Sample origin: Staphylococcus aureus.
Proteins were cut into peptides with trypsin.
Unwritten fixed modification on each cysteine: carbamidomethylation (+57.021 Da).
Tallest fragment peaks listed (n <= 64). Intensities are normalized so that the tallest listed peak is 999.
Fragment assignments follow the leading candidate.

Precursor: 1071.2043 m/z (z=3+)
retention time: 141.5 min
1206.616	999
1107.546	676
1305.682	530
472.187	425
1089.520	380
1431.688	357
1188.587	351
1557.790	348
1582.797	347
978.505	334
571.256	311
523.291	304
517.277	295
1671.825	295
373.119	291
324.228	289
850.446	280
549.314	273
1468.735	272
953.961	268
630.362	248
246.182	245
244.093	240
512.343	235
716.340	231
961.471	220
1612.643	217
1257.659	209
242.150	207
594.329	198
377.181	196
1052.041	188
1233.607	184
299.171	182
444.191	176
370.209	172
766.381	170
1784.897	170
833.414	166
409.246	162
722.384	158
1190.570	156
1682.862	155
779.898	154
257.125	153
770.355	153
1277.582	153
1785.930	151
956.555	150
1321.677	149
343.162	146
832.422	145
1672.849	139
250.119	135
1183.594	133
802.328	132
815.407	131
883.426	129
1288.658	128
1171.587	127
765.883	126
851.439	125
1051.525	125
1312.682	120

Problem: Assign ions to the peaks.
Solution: [(246.182, "y2 +VK"), (409.246, "y3 +Y"), (523.291, "y4 +N"), (594.329, "y5 +A"), (722.384, "y6 +Q"), (850.446, "y7 +Q"), (978.505, "y8 +Q"), (1107.546, "y9 +E"), (1206.616, "y10 +V"), (1305.682, "y11 +V"), (1468.735, "y12 +Y"), (1582.797, "y13 +N"), (242.150, "b2 +IQ"), (299.171, "b3 +G"), (370.209, "b4 +A"), (517.277, "b5 +F"), (630.362, "b6 +L"), (832.422, "b8 +SD"), (1089.520, "b10 +QE"), (1188.587, "b11 +V"), (1431.688, "b13 +QD"), (833.414, "y7-NH3"), (961.471, "y8-NH3"), (1288.658, "y11-NH3"), (815.407, "b8-NH3"), (244.093, "internal-DQ"), (257.125, "internal-QQ"), (343.162, "internal-VQD"), (377.181, "internal-VNY")]

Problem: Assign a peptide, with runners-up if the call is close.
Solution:
* IQGAFLSDQEVQDVVNYVVEQQQANYVK | 99%

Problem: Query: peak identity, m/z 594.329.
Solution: m/z: 594.329 | Ion: y5 | Description: the last 5 residues (ANYVK), charge 1+